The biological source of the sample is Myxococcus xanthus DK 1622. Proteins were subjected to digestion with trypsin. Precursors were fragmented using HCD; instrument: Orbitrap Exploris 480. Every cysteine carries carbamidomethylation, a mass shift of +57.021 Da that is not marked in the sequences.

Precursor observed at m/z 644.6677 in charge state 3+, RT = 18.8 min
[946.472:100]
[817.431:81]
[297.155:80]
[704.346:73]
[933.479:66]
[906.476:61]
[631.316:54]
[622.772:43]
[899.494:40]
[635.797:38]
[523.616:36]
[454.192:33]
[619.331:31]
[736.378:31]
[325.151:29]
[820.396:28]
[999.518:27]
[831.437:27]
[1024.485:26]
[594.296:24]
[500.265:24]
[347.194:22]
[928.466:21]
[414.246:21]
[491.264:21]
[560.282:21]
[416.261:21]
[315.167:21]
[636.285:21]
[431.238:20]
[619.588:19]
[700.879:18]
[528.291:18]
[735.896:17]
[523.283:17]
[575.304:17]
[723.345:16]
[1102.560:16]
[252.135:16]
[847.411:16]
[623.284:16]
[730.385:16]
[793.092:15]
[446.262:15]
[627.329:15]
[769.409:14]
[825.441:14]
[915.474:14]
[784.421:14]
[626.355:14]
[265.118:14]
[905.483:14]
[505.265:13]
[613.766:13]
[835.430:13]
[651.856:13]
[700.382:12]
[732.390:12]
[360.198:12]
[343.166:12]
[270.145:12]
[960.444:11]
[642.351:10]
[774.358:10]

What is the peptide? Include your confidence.
ENPRPEPLPATVAEAGQR
How sure: confident, 99%

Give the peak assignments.
* 252.14 = internal-PAT-18
* 270.15 = internal-PAT
* 360.20 = y3
* 431.24 = y4
* 491.26 = y10-18^2+
* 500.27 = y10^2+
* 560.28 = y5
* 594.30 = b5
* 631.32 = y6
* 642.35 = b12-18^2+
* 723.35 = b6
* 730.39 = y7
* 820.40 = b7
* 831.44 = y8
* 905.48 = a8
* 915.47 = b8-18
* 933.48 = b8
* 999.52 = y10
Likely interfering peptide: EGGVEIEEVAEK (2+), giving y3 347.19, y4 446.26, y5 575.30, y6 704.35, y7 817.43, y8 946.47, y10 1102.56